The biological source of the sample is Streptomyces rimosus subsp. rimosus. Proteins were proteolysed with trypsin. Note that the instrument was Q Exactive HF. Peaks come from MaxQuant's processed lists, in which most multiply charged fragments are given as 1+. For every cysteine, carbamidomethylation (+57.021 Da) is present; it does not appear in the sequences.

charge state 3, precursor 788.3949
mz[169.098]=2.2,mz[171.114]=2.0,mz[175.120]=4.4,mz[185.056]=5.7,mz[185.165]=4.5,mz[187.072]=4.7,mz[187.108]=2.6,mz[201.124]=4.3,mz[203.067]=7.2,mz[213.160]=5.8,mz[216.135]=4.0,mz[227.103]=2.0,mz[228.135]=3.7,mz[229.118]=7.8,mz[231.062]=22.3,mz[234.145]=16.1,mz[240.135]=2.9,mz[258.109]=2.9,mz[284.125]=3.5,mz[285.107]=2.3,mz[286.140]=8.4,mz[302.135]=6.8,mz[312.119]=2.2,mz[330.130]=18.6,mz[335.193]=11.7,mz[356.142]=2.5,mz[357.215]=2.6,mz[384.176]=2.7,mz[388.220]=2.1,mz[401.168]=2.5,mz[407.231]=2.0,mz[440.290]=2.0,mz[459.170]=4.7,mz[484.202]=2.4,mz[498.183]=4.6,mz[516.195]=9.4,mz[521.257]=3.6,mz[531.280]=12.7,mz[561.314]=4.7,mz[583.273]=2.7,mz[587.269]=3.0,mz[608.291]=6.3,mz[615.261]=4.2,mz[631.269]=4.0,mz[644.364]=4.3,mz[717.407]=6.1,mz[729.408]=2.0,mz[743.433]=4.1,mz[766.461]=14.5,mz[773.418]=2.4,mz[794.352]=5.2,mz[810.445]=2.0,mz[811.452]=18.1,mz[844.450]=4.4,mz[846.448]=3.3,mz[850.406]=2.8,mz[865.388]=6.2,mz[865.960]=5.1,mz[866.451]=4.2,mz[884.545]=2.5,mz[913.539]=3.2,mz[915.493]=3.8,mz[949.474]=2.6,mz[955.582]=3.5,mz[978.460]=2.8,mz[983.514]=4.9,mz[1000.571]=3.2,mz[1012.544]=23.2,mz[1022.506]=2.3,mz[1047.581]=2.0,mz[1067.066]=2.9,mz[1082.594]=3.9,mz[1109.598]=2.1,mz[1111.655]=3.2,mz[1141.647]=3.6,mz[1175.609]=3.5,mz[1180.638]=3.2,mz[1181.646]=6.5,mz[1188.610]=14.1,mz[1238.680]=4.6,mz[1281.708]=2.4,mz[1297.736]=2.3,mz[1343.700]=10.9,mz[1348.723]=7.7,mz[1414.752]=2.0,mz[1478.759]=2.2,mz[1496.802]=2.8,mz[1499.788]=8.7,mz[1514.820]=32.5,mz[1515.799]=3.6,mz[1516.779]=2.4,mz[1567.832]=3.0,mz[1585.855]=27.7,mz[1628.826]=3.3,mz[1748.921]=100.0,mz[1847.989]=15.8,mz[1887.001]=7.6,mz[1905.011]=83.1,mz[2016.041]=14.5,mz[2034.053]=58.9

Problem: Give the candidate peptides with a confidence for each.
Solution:
#1 DDVEGVYAGLRPLLAGESDATSK (99%)

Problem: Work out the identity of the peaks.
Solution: internal-GL at 171.114; internal-EG at 187.072; internal-VE-CO at 201.124; a2 at 203.067; y2-H2O at 216.135; internal-VE at 229.118; b2 at 231.062; y2 at 234.145; internal-AGE at 258.109; internal-VEG at 286.140; a3 at 302.135; b3-H2O at 312.119; b3 at 330.130; y3 at 335.193; y4-H2O at 388.220; internal-DVEG at 401.168; b4 at 459.170; b5-H2O at 498.183; b5 at 516.195; y5 at 521.257; a6 at 587.269; y6 at 608.291; b6 at 615.261; y14++ at 729.408; y8 at 794.352; y9 at 865.388; y17-H2O++ at 865.960; y17-NH3++ at 866.451; y18-H2O++ at 915.493; y21++ at 1067.066; y12 at 1188.610; y15-H2O at 1496.802; y15 at 1514.820; y16 at 1585.855; y17 at 1748.921; y18 at 1847.989; y19-H2O at 1887.001; y19 at 1905.011; y20-H2O at 2016.041; y20 at 2034.053

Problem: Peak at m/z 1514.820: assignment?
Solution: The peak at m/z 1514.820 is y15: the last 15 residues (GLRPLLAGESDATSK), charge 1+.